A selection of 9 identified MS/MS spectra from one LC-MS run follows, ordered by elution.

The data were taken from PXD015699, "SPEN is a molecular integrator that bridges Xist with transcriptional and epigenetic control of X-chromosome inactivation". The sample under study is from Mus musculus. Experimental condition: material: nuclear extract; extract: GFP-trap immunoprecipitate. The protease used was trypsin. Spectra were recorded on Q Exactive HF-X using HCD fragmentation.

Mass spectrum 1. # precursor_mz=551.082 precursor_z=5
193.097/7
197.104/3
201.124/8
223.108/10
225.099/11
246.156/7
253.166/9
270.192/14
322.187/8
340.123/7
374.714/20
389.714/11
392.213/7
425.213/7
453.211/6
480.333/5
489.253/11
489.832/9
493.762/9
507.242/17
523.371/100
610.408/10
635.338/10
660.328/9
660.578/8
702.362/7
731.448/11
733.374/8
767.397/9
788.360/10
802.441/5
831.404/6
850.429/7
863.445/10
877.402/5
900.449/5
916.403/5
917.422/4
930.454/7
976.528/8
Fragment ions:
- 201.124: a2
- 340.123: internal DSH
- 374.714: y7^2+
- 392.213: y4
- 425.213: a4
- 453.211: b4
- 507.242: y5
- 635.338: y6
- 788.360: b15^2+
- 863.445: y8
- 976.528: y9
Match: IDSHPSPSHSSTVKDSLIDLKDSSAK [0.90]
PTMs: none; Elemental formula: C116H191N33O44

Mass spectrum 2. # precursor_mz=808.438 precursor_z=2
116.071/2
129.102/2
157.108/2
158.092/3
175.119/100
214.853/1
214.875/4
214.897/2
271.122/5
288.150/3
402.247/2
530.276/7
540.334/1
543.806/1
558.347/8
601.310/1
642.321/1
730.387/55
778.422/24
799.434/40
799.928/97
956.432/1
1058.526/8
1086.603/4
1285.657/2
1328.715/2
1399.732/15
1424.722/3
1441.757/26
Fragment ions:
- 157.108: y1-H2O
- 158.092: y1-NH3
- 175.119: y1
- 271.122: b2-NH3
- 288.150: b2
- 530.276: b4
- 543.806: y10^2+
- 558.347: y5
- 601.310: b5
- 799.434: precursor-H2O^2+
- 799.928: precursor-NH3^2+
- 1058.526: b9
- 1086.603: y10
- 1285.657: b12
- 1328.715: y12
- 1424.722: b13-NH3
- 1441.757: b13
Match: MRLEASQLEGVARR [0.90]
PTMs: none; Elemental formula: C66H118N24O21S

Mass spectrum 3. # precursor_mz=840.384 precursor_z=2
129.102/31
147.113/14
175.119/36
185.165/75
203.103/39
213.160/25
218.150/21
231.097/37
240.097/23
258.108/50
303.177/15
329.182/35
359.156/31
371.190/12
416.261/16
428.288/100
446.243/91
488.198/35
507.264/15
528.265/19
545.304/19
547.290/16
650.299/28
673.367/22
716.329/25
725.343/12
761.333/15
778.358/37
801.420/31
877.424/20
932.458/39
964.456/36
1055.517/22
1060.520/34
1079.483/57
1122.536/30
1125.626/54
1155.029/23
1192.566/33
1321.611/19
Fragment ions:
- 129.102: y1-H2O
- 147.113: y1
- 203.103: a2
- 218.150: y2
- 231.097: b2
- 240.097: internal EQ-H2O
- 258.108: internal EQ
- 359.156: b3
- 371.190: internal QEL
- 446.243: y4
- 488.198: b4
- 547.290: y5
- 650.299: y6
- 716.329: y13-H2O^2+
- 725.343: y13^2+
- 761.333: y7-NH3
- 778.358: y7
- 877.424: y8
- 964.456: y9
- 1079.483: y10
- 1192.566: y11
- 1321.611: y12
Match: TEQELDSVQCTPMAK [0.99]
PTMs: none; Elemental formula: C68H114N18O27S2

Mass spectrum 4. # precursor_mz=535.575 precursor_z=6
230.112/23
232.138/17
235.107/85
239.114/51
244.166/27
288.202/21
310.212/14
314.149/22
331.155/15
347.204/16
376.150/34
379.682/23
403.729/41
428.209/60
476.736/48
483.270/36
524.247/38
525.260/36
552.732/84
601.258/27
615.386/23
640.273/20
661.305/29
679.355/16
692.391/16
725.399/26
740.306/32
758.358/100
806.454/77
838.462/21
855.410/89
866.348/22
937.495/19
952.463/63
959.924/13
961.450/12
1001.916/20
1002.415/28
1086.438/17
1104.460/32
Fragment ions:
- 239.114: b2
- 244.166: y2
- 376.150: internal YDP
- 403.729: y7^2+
- 552.732: b10^2+
- 601.258: b11^2+
- 740.306: b13^2+
- 806.454: y7
- 937.495: y8
- 1104.460: b10
Match: THAKDGESYDPYDFSEAETQMPQVHTPK [0.90]
PTMs: none; Elemental formula: C139H202N36O50S

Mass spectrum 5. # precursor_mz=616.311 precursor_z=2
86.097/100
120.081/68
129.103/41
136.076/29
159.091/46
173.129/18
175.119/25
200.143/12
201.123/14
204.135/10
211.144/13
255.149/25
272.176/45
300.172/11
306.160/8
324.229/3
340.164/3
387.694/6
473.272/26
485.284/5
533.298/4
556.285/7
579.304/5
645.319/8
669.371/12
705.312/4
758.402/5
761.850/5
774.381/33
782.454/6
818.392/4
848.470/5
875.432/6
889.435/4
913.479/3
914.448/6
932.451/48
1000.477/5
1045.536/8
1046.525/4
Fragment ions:
- 86.097: imm. L/I
- 159.091: imm. W
- 175.119: y1
- 211.144: internal PI
- 272.176: a2
- 300.172: b2
- 306.160: y2
- 387.694: y6^2+
- 774.381: y6
- 875.432: y7
- 914.448: y8-H2O
- 932.451: y8
- 1045.536: y9
Match: WLGTPIEEMR [0.99]
PTMs: none; Elemental formula: C55H86N14O16S

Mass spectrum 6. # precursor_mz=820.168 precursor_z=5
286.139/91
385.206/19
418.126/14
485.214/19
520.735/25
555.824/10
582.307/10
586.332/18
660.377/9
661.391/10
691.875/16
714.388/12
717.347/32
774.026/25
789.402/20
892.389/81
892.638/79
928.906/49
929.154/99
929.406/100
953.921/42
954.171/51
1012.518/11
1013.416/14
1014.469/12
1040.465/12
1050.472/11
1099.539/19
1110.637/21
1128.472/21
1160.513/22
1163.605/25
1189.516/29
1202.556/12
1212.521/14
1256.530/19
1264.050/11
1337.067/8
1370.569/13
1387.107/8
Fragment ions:
- 286.139: b3
- 385.206: b4
- 485.214: y7^2+
- 520.735: y8^2+
- 717.347: y5
- 774.026: y19^3+
- 1040.465: y8
- 1050.472: y17^2+
- 1160.513: y19^2+
- 1189.516: b30^3+
- 1212.521: y10
- 1256.530: b21-H2O^2+
Match: DGIVFSTDDYFHHQDGYRYNVNQLGDAHDWNQNR [0.90]
PTMs: none; Elemental formula: C179H246N54O59

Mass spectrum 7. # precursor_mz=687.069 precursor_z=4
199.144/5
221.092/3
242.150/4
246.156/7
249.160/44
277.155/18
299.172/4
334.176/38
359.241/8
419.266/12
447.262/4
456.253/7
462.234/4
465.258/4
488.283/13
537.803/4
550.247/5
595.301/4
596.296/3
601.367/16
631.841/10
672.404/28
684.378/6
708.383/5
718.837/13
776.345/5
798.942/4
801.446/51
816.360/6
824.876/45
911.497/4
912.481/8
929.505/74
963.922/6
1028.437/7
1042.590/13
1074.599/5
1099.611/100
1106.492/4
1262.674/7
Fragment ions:
- 199.144: b2
- 550.247: y12^3+
- 596.296: y8^2+
- 718.837: y10^2+
- 776.345: y11^2+
- 816.360: y12-NH3^2+
- 824.876: y12^2+
- 963.922: y14^2+
- 1028.437: y15^2+
- 1106.492: y17^2+
Match: VVSTFGVEYDPDNMQFHWDRFR [0.90]
PTMs: none; Elemental formula: C125H173N33O36S

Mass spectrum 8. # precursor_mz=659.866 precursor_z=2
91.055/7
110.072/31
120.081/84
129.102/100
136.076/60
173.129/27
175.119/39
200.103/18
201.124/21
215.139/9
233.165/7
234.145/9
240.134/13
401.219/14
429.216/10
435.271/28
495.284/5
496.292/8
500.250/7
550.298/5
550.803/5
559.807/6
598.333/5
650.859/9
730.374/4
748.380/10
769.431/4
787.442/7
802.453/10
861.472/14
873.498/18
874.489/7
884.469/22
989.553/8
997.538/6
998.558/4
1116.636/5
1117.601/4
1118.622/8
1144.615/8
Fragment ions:
- 120.081: imm. F
- 175.119: y1
- 401.219: a4
- 429.216: b4
- 435.271: y3
- 500.250: b5
- 550.298: y4
- 650.859: precursor-H2O^2+
- 769.431: b7
- 802.453: y6-NH3
- 873.498: y7-NH3
- 884.469: b8
- 997.538: b9
- 1144.615: b10
Match: [Gln->pyro-Glu]-QGFIALRDLFR [0.99]
PTMs: cyclisation to pyroglutamate on the N-terminus; Elemental formula: C62H95N17O15

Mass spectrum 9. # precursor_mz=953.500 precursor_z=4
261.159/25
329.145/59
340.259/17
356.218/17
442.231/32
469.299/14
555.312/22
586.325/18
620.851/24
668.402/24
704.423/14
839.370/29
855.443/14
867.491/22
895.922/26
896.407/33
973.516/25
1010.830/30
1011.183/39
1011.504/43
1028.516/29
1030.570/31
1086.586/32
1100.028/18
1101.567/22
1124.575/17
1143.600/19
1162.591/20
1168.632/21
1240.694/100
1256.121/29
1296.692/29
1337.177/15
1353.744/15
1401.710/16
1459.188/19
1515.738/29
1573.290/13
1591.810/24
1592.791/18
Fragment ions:
- 329.145: b3
- 340.259: internal LLL
- 356.218: internal ELL
- 442.231: b4
- 469.299: internal ELLL
- 555.312: b5
- 620.851: y11^2+
- 668.402: b6
- 704.423: y7
- 867.491: y8
- 1010.830: y25^3+
- 1030.570: y9
- 1162.591: y20^2+
- 1240.694: y11
- 1337.177: y22^2+
- 1401.710: y23^2+
- 1459.188: y24^2+
- 1515.738: y25^2+
Match: AQELLLILDEYWQNHPELHDIPIYYASSLAKK [0.90]
PTMs: none; Elemental formula: C178H268N42O51